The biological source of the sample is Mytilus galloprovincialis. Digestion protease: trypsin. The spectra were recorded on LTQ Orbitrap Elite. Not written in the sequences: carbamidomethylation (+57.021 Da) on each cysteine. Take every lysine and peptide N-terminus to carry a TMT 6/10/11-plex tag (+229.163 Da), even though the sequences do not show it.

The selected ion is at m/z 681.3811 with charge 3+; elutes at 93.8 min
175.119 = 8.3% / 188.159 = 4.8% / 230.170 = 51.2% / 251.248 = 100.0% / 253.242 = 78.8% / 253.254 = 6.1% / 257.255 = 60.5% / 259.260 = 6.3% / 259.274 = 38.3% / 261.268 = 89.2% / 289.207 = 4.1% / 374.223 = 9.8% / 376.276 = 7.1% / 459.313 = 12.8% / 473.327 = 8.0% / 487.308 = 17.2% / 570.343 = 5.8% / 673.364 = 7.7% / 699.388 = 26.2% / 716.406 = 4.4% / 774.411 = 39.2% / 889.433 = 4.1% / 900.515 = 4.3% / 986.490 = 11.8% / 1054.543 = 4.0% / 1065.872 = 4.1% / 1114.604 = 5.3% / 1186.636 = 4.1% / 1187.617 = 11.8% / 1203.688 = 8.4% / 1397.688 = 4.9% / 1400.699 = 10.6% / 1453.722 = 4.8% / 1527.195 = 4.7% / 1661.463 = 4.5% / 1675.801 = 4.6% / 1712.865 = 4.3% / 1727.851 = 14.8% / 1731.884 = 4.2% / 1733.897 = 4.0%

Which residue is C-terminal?
It is arginine (R).

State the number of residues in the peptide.
15 residues long.

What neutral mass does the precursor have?
2041.121 Da, found by subtracting 1.00728 from the m/z and multiplying the difference by 3.

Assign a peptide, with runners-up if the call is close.
SGLPDKPDTPLNSSR
Confidence: very strong, 99%

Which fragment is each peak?
175.119 -> y1+, 230.170 -> whole tag, 289.207 -> a1+, 374.223 -> b2+, 459.313 -> a3+, 487.308 -> b3+, 570.343 -> PDK internal, 673.364 -> y6+, 699.388 -> b5+, 774.411 -> y7+, 889.433 -> y8+, 986.490 -> y9+

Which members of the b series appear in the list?
b2, b3 and b5.

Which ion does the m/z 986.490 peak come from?
Ion y9+ is the peak at m/z 986.490: the last 9 residues (PDTPLNSSR), charge 1+.